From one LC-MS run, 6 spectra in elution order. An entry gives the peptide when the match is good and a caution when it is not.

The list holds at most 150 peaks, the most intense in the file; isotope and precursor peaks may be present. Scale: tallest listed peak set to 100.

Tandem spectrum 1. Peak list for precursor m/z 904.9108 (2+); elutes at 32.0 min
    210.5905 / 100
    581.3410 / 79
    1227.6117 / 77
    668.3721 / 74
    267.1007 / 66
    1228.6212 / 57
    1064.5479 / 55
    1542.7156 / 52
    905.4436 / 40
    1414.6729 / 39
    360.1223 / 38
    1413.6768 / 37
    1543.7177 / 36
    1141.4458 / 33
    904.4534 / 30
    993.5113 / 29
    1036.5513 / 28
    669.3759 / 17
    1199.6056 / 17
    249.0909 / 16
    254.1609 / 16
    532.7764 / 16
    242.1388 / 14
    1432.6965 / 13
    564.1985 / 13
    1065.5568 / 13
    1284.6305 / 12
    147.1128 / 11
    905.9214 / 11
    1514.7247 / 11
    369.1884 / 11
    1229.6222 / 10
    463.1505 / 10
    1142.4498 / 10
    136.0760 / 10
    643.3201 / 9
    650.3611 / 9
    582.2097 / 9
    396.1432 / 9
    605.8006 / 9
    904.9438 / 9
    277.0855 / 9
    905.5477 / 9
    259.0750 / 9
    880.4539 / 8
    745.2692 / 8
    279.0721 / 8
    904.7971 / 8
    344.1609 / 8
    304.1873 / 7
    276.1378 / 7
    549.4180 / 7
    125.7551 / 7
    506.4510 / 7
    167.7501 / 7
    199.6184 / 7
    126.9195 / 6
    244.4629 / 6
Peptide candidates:
1) RPDIVSPGGNAYGEEM[Oxidation]T, probability 99%
Theoretical neutral mass: 1807.8047 Da | Stretches of unproven order: R1-P2, I4-V5, P7-N10, M16-T17
Peak assignments: {"581.3410": "b5", "1227.6117": "b12", "668.3721": "b6", "267.1007": "y2", "1228.6212": "b12 iso1", "1064.5479": "b11", "1542.7156": "b15", "1414.6729": "b14 iso1", "1413.6768": "b14", "1543.7177": "b15 iso1", "1141.4458": "y11", "993.5113": "b10", "1036.5513": "a11", "669.3759": "b6 iso1", "249.0909": "y2-18", "254.1609": "b2", "532.7764": "b11(2+)", "564.1985": "y5-18", "1065.5568": "b11 iso1", "1284.6305": "b13", "1514.7247": "a15", "369.1884": "b3", "1229.6222": "b12 iso2", "463.1505": "internal GEEM[Oxidation]", "1142.4498": "y11 iso1", "136.0760": "imm(Y)", "650.3611": "b6-18", "582.2097": "y5", "396.1432": "y3", "605.8006": "b12-17(2+)", "277.0855": "internal EM[Oxidation]", "259.0750": "internal EM[Oxidation]-18", "745.2692": "y6"}

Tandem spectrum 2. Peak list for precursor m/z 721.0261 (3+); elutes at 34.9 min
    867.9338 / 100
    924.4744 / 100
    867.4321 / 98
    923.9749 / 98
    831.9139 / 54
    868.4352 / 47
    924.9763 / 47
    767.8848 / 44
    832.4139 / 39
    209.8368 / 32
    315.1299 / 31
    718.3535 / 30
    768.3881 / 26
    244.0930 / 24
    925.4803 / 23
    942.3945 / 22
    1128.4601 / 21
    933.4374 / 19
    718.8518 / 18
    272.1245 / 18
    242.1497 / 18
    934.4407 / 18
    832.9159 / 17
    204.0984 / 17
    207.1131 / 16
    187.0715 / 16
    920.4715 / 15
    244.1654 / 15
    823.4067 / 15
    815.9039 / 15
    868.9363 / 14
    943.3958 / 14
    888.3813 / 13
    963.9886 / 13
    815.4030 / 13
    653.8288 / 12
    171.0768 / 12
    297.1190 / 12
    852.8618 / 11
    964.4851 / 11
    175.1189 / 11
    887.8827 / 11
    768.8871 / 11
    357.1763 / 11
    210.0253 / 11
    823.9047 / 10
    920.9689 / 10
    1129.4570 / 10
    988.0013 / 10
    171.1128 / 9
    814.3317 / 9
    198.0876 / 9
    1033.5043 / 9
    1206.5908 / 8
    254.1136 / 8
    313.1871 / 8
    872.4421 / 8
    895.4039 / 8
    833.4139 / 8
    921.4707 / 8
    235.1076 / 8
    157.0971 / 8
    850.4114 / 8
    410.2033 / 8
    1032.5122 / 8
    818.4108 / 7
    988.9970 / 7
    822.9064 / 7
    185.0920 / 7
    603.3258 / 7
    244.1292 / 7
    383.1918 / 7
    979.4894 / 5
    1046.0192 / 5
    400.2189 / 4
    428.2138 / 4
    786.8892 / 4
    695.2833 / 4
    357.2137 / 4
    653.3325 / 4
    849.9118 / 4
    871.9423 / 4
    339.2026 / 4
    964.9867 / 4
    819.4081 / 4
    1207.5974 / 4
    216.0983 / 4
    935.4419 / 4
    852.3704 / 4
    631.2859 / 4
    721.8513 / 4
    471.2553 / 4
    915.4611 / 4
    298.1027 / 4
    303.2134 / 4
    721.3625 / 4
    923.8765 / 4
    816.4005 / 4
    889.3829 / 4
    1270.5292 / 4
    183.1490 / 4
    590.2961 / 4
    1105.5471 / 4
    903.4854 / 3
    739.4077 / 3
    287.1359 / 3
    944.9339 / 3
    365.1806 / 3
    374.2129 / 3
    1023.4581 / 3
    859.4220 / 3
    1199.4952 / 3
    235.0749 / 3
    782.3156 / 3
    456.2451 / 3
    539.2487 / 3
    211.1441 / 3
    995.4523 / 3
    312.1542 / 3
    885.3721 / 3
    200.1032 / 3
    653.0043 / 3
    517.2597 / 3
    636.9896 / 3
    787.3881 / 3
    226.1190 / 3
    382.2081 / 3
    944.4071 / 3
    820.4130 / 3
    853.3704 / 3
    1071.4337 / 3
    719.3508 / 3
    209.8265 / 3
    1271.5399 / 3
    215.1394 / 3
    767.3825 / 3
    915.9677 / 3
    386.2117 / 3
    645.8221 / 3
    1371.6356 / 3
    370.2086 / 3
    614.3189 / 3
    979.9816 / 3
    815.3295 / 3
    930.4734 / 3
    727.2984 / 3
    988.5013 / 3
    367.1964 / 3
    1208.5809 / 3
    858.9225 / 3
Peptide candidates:
1) AN[Deamidated]QLAQVEQQRYEVEQAR, probability 95%
Theoretical neutral mass: 2160.0560 Da | Stretches of unproven order: A1-N2, Q9-E15, Q16-A17
Peak assignments: {"867.9338": "y14(2+) iso1", "924.4744": "y15(2+) iso1", "867.4321": "y14(2+)", "923.9749": "y15(2+)", "831.9139": "y13(2+)", "868.4352": "y14(2+) iso2", "924.9763": "y15(2+) iso2", "767.8848": "y12(2+)", "832.4139": "y13(2+) iso1", "315.1299": "b3", "718.3535": "y11(2+)", "768.3881": "y12(2+) iso1", "244.0930": "internal N[Deamidated]Q", "925.4803": "y15(2+) iso3", "718.8518": "y11(2+) iso1", "242.1497": "internal QL", "832.9159": "y13(2+) iso2", "187.0715": "b2", "823.4067": "y13-17(2+)", "868.9363": "y14(2+) iso3", "653.8288": "y10(2+)", "297.1190": "b3-18", "175.1189": "y1", "768.8871": "y12(2+) iso2", "357.1763": "internal N[Deamidated]QL", "823.9047": "y13-17(2+) iso1", "988.0013": "y16(2+)", "1033.5043": "y8-17", "313.1871": "internal QLA", "833.4139": "y13(2+) iso3", "410.2033": "b4-18", "822.9064": "y13-18(2+)", "979.4894": "y16-17(2+)", "400.2189": "a4", "428.2138": "b4", "216.0983": "internal N[Deamidated]Q-28", "915.4611": "y15-17(2+)", "298.1027": "b3-17", "287.1359": "a3", "374.2129": "y3", "859.4220": "y14-17(2+) iso1", "200.1032": "internal AQ", "517.2597": "y8-17(2+)", "719.3508": "y11(2+) iso2", "915.9677": "y15-17(2+) iso1", "988.5013": "y16(2+) iso1", "858.9225": "y14-17(2+)"}

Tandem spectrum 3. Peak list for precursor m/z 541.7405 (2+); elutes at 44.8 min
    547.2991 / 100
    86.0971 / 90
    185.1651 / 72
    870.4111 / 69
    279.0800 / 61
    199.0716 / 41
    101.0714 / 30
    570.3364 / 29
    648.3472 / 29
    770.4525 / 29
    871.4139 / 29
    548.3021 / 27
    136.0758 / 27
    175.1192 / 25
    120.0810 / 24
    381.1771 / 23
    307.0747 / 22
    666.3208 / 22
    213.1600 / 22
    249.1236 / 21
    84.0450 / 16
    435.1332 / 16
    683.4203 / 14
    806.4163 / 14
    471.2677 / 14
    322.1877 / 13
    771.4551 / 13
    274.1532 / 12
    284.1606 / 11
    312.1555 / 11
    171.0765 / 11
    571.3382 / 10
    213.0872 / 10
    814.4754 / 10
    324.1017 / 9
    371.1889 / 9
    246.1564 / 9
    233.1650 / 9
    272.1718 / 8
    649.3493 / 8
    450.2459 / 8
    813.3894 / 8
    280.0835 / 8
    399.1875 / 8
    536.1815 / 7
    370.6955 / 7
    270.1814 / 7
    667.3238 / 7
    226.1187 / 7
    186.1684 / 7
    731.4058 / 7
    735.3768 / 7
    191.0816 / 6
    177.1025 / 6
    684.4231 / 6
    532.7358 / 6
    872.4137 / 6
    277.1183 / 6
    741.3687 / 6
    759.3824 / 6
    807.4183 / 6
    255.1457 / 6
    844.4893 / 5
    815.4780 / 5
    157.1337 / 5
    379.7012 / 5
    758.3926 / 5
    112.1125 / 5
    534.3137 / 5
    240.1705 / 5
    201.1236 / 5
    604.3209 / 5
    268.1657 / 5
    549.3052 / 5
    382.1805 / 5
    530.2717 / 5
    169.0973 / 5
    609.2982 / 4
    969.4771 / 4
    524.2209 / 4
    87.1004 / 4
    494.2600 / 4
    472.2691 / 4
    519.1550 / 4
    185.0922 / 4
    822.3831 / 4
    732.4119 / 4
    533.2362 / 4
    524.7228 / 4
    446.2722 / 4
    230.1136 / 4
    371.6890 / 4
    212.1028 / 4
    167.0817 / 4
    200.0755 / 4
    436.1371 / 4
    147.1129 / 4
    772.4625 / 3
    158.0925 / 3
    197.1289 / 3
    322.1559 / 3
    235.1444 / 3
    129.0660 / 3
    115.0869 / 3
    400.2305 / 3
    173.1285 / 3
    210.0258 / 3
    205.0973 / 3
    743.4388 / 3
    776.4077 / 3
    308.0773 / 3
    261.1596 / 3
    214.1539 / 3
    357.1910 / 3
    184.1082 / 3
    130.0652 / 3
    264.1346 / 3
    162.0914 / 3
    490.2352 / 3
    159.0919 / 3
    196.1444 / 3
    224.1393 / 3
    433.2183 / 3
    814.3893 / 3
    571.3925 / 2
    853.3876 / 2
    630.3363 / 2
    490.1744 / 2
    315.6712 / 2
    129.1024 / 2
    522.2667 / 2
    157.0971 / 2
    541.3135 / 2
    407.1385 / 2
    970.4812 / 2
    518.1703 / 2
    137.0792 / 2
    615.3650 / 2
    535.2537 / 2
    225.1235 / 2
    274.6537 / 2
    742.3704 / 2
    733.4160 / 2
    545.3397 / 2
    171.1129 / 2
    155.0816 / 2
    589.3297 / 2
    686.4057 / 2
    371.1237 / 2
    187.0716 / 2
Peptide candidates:
1) C[Pyro-carbamidomethyl]YQTPQFR, probability 70%
Peak assignments: {"547.2991": "y4", "279.0800": "a2", "101.0714": "imm(Q)", "648.3472": "y5", "548.3021": "y4 iso1", "136.0758": "imm(Y)", "175.1192": "y1", "120.0810": "imm(F)", "307.0747": "b2", "84.0450": "imm(Q-17)", "435.1332": "b3", "322.1877": "y2", "274.1532": "y4(2+)", "649.3493": "y5 iso1", "450.2459": "y3", "280.0835": "a2 iso1", "536.1815": "b4", "532.7358": "p-18(2+)", "759.3824": "y6-17", "379.7012": "y6-18(2+)", "758.3926": "y6-18", "549.3052": "y4 iso2", "530.2717": "y4-17", "519.1550": "b4-17", "533.2362": "p-18(2+) iso1", "436.1371": "b3 iso1", "158.0925": "y1-17", "776.4077": "y6", "308.0773": "b2 iso1", "433.2183": "y3-17", "630.3363": "y5-18", "315.6712": "y5-18(2+)", "407.1385": "a3", "518.1703": "b4-18", "137.0792": "imm(Y) iso1", "274.6537": "y4(2+) iso1"}

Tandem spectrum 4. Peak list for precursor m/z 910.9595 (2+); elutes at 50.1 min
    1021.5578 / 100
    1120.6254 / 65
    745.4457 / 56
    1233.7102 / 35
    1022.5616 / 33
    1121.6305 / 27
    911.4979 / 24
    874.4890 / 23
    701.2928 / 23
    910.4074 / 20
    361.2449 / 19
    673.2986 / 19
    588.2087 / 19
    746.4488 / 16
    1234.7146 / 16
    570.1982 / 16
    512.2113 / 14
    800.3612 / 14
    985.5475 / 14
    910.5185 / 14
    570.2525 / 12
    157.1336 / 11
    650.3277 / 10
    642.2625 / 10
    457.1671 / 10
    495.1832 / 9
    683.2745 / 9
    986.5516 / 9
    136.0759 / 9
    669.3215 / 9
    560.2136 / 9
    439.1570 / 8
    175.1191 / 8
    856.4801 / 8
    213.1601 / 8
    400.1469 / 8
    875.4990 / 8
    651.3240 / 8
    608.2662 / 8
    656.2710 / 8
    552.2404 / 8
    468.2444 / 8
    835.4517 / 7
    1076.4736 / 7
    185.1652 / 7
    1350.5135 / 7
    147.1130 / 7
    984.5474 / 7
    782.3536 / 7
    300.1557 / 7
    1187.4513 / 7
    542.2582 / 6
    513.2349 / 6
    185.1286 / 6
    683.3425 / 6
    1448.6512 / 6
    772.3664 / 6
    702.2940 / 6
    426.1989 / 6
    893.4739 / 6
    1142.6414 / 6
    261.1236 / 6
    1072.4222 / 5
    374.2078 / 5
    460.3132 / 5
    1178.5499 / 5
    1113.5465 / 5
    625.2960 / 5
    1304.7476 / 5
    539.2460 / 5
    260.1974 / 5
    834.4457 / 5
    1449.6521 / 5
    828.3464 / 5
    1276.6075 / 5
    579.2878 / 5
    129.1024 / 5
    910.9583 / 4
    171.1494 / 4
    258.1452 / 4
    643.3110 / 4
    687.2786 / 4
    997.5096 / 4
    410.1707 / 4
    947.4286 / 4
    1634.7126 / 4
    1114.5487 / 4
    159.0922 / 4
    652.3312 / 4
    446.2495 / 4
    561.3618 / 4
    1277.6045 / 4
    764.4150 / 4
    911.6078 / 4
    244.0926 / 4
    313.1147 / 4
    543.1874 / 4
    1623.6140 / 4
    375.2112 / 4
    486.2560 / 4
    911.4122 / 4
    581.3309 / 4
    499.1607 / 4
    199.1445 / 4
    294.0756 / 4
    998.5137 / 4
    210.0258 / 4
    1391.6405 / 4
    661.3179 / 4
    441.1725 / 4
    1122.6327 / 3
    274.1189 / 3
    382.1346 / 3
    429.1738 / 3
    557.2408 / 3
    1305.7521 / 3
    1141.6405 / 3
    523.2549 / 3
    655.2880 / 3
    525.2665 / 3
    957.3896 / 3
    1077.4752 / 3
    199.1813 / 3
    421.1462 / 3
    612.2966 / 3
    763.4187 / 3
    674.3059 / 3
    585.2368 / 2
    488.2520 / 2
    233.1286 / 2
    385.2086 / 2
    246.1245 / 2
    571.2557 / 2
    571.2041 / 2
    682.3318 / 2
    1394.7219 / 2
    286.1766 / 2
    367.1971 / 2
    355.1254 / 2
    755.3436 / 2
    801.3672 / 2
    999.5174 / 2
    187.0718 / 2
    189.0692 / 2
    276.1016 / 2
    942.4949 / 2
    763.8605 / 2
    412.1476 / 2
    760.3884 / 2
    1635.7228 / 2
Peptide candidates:
1) MGSD[Dehydrated]SGALVFEPSTVTIK, probability 70%
2) MGS[Dehydrated]DSGALVFEPSTVTIK, probability 10%
3) MGSDS[Dehydrated]GALVFEPSTVTIK, probability 10%
Peak assignments for the first candidate: {"1021.5578": "y9", "1120.6254": "y10", "745.4457": "y7", "1233.7102": "y11", "1022.5616": "y9 iso1", "1121.6305": "y10 iso1", "874.4890": "y8", "701.2928": "b8", "361.2449": "y3", "673.2986": "a8", "588.2087": "b7", "746.4488": "y7 iso1", "1234.7146": "y11 iso1", "570.1982": "b7-18", "800.3612": "b9", "157.1336": "internal AL-28", "560.2136": "a7", "856.4801": "y8-18", "213.1601": "internal LV", "875.4990": "y8 iso1", "1076.4736": "b11", "185.1652": "internal LV-28", "147.1130": "y1", "782.3536": "b9-18", "185.1286": "internal AL", "772.3664": "a9", "702.2940": "b8 iso1", "460.3132": "y4", "1304.7476": "y12", "260.1974": "y2", "129.1024": "y1-18", "910.9583": "p(2+)", "947.4286": "b10", "561.3618": "y5", "313.1147": "internal D[Dehydrated]SGA", "486.2560": "internal PSTVT", "499.1607": "b6-18", "1122.6327": "y10 iso2", "1305.7521": "y12 iso1", "1077.4752": "b11 iso1", "674.3059": "a8 iso1", "385.2086": "internal PSTV", "571.2041": "b7-18 iso1", "801.3672": "b9 iso1", "189.0692": "b2", "276.1016": "b3"}

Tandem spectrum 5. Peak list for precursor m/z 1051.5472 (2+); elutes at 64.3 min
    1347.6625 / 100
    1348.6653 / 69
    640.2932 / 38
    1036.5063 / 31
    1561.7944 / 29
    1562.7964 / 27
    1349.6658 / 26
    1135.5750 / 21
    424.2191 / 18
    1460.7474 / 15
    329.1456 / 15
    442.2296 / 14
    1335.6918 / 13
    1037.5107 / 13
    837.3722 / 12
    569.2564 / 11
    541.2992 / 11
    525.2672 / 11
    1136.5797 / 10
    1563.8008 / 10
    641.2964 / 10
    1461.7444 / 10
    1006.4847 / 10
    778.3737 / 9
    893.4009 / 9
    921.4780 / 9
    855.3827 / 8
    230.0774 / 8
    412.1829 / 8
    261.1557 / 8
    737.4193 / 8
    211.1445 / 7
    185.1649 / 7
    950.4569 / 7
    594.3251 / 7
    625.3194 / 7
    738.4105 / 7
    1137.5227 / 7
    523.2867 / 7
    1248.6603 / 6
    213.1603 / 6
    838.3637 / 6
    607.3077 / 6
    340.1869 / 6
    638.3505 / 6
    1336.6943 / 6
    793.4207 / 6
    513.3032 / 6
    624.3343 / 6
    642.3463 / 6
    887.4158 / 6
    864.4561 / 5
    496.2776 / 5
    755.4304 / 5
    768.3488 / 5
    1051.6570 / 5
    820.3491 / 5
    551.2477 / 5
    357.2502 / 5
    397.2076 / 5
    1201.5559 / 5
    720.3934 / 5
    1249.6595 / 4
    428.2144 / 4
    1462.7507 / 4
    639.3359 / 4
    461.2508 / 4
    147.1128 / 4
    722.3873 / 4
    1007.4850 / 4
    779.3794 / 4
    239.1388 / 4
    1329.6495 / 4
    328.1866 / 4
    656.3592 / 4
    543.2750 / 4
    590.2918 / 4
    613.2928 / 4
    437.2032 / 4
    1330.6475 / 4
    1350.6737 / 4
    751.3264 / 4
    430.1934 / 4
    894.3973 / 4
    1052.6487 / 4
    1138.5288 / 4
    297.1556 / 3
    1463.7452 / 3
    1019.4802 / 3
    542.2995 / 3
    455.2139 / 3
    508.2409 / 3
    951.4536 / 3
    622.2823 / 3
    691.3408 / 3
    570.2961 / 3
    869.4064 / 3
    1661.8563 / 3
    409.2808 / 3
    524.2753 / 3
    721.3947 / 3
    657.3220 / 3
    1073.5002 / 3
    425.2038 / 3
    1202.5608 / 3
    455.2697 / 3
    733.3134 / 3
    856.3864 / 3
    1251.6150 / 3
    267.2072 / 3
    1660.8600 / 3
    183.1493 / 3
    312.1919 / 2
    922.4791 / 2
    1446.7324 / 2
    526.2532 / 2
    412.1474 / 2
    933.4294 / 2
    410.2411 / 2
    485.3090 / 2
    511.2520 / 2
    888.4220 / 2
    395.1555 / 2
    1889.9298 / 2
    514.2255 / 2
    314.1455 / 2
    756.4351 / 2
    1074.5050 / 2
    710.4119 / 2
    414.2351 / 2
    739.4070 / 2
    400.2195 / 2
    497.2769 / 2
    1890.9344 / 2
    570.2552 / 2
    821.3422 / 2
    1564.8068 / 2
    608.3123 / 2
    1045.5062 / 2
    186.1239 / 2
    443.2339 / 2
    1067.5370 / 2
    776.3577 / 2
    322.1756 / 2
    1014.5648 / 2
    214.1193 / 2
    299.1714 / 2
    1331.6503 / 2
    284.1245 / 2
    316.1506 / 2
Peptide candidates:
1) LVN[Deamidated]NVTLPLMLDSTEWQK, probability 95%
Theoretical neutral mass: 2101.0765 Da | Stretches of unproven order: L1-V2, P8-L9, W16-Q17
Peak assignments: {"1347.6625": "y11", "1348.6653": "y11 iso1", "1561.7944": "y13", "1562.7964": "y13 iso1", "1349.6658": "y11 iso2", "424.2191": "b4-18", "1460.7474": "y12", "329.1456": "internal VN[Deamidated]N", "442.2296": "b4", "541.2992": "b5", "1563.8008": "y13 iso2", "1461.7444": "y12 iso1", "1006.4847": "y8", "778.3737": "y6", "893.4009": "y7", "230.0774": "internal N[Deamidated]N", "737.4193": "b7-18", "211.1445": "internal LP", "185.1649": "a2", "625.3194": "b6-17", "738.4105": "b7-17", "1137.5227": "y9", "523.2867": "b5-18", "213.1603": "b2", "513.3032": "a5", "624.3343": "b6-18", "642.3463": "b6", "755.4304": "b7", "428.2144": "internal VN[Deamidated]NV", "1462.7507": "y12 iso2", "461.2508": "y3", "147.1128": "y1", "1007.4850": "y8 iso1", "779.3794": "y6 iso1", "1329.6495": "y11-18", "328.1866": "b3", "590.2918": "y4", "1330.6475": "y11-18 iso1", "1350.6737": "y11 iso3", "430.1934": "internal N[Deamidated]NVT", "894.3973": "y7 iso1", "1138.5288": "y9 iso1", "1463.7452": "y12 iso3", "542.2995": "b5 iso1", "691.3408": "y5", "570.2961": "internal PLMLD", "1661.8563": "y14 iso1", "524.2753": "b5-17", "425.2038": "b4-17", "455.2697": "internal LPLM", "1660.8600": "y14", "183.1493": "internal LP-28", "312.1919": "internal TLP", "1889.9298": "y16", "756.4351": "b7 iso1", "414.2351": "a4", "739.4070": "b7-17 iso1", "1890.9344": "y16 iso1", "1564.8068": "y13 iso3", "186.1239": "internal NV-28", "443.2339": "b4 iso1", "214.1193": "internal NV", "1331.6503": "y11-18 iso2", "316.1506": "internal LDS"}

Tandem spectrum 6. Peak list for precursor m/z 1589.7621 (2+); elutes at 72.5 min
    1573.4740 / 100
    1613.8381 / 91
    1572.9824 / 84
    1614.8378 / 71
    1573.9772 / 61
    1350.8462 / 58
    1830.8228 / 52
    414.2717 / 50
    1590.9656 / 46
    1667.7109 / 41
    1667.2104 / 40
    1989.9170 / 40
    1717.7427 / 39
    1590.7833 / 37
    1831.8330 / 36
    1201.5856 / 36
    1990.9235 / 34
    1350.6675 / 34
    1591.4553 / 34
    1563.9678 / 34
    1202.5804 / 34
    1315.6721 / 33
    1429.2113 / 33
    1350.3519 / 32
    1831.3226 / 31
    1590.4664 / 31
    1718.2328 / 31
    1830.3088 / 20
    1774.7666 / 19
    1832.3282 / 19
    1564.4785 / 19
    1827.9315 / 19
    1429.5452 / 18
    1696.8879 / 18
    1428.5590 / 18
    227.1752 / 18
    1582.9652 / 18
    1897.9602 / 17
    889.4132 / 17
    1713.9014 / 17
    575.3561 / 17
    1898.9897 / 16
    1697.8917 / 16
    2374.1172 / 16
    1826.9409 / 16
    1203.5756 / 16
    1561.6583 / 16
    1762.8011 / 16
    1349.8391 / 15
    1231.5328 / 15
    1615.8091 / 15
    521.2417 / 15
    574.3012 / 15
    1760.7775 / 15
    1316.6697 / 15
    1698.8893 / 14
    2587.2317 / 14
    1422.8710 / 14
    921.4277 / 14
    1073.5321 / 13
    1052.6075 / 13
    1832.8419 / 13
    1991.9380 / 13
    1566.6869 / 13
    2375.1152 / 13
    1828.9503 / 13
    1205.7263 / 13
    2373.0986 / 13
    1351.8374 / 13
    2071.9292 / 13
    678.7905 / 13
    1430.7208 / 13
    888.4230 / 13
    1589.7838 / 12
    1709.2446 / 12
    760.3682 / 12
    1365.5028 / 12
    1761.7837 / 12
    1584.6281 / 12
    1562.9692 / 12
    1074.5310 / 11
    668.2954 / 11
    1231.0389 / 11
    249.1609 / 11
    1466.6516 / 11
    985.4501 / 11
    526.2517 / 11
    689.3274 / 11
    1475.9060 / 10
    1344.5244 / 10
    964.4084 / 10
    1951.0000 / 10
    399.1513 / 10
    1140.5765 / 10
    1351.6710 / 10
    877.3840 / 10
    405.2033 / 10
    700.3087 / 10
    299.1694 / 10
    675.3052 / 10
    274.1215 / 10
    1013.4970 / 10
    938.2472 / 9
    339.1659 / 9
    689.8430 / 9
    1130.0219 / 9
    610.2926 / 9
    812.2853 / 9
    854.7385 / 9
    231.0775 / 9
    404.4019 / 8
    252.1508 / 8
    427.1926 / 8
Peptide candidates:
1) FTSGQATIDC[Carbamidomethyl]EAANVGQLIEALEAN[Deamidated]C[Carbamidomethyl]PGIK, probability 90%
Theoretical neutral mass: 3177.4958 Da | Stretches of unproven order: F1-Q5, T7-I8, C10-A12, G16-L18, I19-E20, A21-L22, P27-K30
Peak assignments: {"1613.8381": "y15", "1614.8378": "y15 iso1", "414.2717": "y4", "1315.6721": "y12", "1827.9315": "y17 iso1", "1897.9602": "y18", "889.4132": "y8", "2374.1172": "y22 iso1", "1826.9409": "y17", "521.2417": "b5", "574.3012": "y5", "1316.6697": "y12 iso1", "2587.2317": "y24", "921.4277": "b9", "1073.5321": "y10", "2375.1152": "y22 iso2", "1828.9503": "y17 iso2", "2373.0986": "y22", "760.3682": "y7", "1074.5310": "y10 iso1", "1466.6516": "b14", "985.4501": "y9-17", "689.3274": "y6", "1951.0000": "y19-18", "299.1694": "internal GQL", "675.3052": "b7-18"}

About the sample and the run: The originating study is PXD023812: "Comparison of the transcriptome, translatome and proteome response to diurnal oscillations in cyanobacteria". Sampled organism(s): Synechocystis sp. PCC 6803 substr. GT-I. Recorded for this sample: strain: PCC 6803 substrain GT-I; material: cells; medium: BG-11; setting: turbidostat photobioreactor, artificial day-night light regime, 7% CO2. Proteins were cut into peptides with trypsin. Setup: Q Exactive HF, HCD.